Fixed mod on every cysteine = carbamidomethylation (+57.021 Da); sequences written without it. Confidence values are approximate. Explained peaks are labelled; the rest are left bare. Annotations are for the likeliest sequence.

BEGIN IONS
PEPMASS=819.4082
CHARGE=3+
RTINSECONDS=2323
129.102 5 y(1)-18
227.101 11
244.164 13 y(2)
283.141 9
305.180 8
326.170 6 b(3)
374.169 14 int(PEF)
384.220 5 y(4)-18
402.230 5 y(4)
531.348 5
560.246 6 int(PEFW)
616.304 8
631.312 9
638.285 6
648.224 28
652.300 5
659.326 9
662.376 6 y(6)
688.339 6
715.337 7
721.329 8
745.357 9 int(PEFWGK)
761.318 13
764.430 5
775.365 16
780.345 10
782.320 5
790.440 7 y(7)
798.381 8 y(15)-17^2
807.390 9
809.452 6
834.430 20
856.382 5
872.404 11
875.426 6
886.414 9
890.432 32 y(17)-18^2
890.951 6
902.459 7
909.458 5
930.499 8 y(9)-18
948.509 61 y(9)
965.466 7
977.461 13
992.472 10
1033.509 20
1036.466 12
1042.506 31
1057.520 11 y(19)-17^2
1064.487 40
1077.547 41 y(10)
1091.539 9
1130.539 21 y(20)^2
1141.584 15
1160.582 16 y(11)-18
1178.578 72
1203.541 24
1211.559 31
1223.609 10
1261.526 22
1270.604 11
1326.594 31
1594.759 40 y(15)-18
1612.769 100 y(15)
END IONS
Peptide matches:
- VPEFWGKPSSYTEGTQFLGTPK | strong
Modifications: none
Chemical formula: C115H166N26O34
Precursor error: -1.3 ppm
Matched intensity: 40%
Bonds covered: 9 of 21
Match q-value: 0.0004
Source protein: Uncharacterized protein (PPAR00522_LOCUS21716, A0A7S0YT11)
Location: 45-66
Observed mass: 2455.203 Da
Residues the ladder does not order: V1-P2, F4-K7, P8-T12, G14-T15, F17-L18, G19-T20, P21-K22

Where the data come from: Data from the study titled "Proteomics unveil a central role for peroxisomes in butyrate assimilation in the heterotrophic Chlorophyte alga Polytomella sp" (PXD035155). The analysed material came from Polytomella sp. SAG 198.80. Experimental condition: strain: SAG 198.80; material: cells; medium: HAP medium with acetate (1 gC/L); time: exponential growth phase. For digestion, trypsin was used. Which instrument? Q Exactive HF.